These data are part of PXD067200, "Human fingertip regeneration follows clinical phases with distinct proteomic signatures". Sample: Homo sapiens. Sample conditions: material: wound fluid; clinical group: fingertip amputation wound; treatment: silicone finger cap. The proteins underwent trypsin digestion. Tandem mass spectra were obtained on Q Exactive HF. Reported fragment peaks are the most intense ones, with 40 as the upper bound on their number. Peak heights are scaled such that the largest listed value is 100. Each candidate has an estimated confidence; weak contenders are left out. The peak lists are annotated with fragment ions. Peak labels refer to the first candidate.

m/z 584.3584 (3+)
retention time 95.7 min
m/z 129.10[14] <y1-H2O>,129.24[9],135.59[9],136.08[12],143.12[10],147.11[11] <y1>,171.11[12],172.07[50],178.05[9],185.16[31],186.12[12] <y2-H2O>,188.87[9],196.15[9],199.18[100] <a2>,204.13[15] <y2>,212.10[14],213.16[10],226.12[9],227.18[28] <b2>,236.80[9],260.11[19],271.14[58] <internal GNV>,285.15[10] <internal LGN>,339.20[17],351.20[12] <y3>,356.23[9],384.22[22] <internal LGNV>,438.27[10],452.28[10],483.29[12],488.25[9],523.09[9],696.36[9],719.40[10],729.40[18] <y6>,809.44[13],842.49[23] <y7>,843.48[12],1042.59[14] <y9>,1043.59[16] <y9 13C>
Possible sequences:
#1 LLGNVLVTVLAIH[+57.0215]FGK	0.40
Observed mass: 1750.053 Da